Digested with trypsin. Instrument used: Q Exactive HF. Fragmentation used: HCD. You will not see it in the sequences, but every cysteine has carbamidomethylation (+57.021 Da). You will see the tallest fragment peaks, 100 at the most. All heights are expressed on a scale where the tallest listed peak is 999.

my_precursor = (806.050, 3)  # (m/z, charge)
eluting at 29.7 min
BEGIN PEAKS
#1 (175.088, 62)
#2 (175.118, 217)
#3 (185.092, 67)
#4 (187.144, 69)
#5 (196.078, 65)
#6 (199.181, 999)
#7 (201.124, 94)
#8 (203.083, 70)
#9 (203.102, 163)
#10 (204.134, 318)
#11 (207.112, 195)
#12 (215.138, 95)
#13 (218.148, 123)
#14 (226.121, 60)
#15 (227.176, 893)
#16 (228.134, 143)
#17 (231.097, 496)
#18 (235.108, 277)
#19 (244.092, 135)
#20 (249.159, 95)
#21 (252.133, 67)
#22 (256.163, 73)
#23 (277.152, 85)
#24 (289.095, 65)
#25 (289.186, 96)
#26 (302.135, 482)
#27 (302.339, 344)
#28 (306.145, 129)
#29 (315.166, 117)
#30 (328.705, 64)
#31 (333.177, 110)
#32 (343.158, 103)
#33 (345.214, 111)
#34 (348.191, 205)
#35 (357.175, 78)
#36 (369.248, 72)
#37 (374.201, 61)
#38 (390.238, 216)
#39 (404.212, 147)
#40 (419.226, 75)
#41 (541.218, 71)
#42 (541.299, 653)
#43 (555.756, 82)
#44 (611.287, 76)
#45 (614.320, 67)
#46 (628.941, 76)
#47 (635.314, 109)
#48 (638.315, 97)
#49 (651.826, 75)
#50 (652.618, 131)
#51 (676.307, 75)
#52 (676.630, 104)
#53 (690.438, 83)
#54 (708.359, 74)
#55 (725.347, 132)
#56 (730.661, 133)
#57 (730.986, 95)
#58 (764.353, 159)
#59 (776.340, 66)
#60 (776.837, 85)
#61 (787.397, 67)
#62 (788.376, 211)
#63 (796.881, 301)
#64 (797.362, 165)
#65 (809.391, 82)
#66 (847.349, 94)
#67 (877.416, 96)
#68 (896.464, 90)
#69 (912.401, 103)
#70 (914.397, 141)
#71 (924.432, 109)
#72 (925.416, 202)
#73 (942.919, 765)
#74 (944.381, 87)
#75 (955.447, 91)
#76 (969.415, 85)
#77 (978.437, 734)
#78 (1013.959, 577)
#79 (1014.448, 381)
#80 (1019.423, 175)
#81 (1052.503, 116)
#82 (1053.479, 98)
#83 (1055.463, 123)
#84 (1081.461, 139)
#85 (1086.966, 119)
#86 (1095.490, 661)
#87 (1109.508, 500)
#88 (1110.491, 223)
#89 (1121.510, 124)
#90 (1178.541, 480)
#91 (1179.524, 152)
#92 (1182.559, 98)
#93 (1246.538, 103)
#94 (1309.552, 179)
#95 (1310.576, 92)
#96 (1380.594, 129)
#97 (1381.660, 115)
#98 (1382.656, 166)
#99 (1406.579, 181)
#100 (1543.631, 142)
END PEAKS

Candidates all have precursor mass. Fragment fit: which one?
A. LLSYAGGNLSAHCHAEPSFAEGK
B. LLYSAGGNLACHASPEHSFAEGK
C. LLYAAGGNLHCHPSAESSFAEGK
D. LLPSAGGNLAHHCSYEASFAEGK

The answer is C.

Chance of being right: 99%
Annotated peaks:
204.134  y2
333.177  y3
404.212  y4
638.315  y6
725.347  y7
925.416  y9
1109.508  y11
1406.579  y13
914.397  y17++
942.919  y18++
978.437  y19++
1013.959  y20++
676.307  y20+++
1095.490  y21++
730.661  y21+++
227.176  b2
390.238  b3
315.166  y3-H2O
969.415  y19-H2O++
1086.966  y21-NH3++
924.432  b18-H2O++
199.181  a2
306.145  int YAA
348.191  int LYA
419.226  int LYAA